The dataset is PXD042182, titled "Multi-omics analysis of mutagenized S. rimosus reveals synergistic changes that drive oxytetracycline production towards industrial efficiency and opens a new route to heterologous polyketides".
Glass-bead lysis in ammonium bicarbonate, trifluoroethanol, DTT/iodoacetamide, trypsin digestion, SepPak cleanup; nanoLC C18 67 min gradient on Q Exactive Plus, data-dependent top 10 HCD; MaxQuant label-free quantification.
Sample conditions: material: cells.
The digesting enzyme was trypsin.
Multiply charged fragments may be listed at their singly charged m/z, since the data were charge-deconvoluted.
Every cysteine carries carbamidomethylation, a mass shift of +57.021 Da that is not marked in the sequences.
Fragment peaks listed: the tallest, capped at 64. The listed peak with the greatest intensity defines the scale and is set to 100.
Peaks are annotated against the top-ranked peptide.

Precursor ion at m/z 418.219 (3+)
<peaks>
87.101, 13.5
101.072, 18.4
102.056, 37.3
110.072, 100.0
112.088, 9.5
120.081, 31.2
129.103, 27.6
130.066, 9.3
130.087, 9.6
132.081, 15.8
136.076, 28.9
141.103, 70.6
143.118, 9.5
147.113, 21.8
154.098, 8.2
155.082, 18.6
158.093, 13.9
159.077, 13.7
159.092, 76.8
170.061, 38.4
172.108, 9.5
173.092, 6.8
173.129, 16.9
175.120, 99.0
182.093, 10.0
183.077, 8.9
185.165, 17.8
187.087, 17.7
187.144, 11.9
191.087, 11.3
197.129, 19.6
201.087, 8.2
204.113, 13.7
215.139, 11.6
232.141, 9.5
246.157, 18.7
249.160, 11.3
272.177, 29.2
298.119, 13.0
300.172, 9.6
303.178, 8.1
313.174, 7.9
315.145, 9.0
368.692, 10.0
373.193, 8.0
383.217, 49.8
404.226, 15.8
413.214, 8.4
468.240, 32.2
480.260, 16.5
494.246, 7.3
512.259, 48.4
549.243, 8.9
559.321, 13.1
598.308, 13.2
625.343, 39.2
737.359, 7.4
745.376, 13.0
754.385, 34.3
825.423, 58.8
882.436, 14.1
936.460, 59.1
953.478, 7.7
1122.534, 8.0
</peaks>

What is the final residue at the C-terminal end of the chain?
Arginine (R).

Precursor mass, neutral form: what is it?
1251.635 Da = 3 × (m/z − 1.00728).

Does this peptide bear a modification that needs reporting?
No, none to report.

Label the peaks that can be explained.
175.12 (y1 +R); 246.16 (y2 +A); 383.22 (y3 +H); 512.26 (y4 +E); 625.34 (y5 +I); 313.17 (y5(2+)); 754.39 (y6 +E); 825.42 (y7 +A); 413.21 (y7(2+)); 953.48 (y8 +Q); 300.17 (b2 +IW); 158.09 (y1-NH3); 494.25 (y4-H2O); 737.36 (y6-NH3); 368.69 (y6-H2O(2+)); 936.46 (y8-NH3); 468.24 (y8-H2O(2+)); 1122.53 (y9-NH3); 272.18 (a2); 173.09 (internal AE-CO); 183.08 (internal AE-H2O); 201.09 (internal AE); 315.15 (internal WQ); 101.07 (immonium Q); 102.06 (immonium E); 110.07 (immonium H); 112.09 (immonium R-NH3); 159.09 (immonium W)

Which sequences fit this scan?
IWQAEIEHAR (very strong, 99%)

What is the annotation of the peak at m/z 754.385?
Peak at m/z 754.385, assigned y6: the last 6 residues (EIEHAR), charge 1+.

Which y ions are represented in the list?
y1, y2, y3, y4, y5, y6, y7 and y8.

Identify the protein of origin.
DinB superfamily protein (SRIMR7_35320, A0ABY3ZBD2), residues 99 to 108.

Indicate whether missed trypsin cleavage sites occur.
The peptide contains none.